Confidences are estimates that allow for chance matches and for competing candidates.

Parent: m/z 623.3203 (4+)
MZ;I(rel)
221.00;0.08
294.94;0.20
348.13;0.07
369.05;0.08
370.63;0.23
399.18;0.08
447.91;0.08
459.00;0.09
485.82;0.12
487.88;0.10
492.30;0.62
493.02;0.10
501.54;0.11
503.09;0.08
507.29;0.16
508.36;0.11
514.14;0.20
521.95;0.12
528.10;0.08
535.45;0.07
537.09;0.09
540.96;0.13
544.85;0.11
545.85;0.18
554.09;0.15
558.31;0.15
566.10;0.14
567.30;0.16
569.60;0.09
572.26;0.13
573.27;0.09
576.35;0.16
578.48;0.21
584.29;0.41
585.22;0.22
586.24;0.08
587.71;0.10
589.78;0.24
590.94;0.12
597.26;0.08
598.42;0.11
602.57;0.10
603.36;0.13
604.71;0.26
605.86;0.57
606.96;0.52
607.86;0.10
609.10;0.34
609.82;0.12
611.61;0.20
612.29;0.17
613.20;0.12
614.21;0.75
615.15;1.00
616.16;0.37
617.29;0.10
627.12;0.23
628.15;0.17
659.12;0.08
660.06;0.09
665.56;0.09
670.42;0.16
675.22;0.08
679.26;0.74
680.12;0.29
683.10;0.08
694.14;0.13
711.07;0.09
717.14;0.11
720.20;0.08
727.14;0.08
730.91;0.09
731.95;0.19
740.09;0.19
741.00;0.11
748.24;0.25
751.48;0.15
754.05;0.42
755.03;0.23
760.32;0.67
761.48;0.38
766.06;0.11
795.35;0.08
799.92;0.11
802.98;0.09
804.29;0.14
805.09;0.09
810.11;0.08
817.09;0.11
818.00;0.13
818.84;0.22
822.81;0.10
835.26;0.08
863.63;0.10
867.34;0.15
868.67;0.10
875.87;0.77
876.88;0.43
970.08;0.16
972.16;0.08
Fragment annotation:
615.15  y11++
679.26  y12++
760.32  y20+++
399.18  b4
514.14  b5
675.22  b12++
875.87  b16++ or y15++
Candidates, best first:
1. VIEGDLLDDYQSMTIGFHVIPK: very strong, 99%
Molecular formula: C113H176N26O35S | Calculated monoisotopic mass: 2489.2512 Da | Intensity explained: 19% | Backbone bonds with an ion: 6 of 21 | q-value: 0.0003 | Observed mass: 2489.252 Da

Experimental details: Protein cleavage by trypsin. Precursor fragmentation: CID. Expect fragment mass errors of up to 0.5 m/z.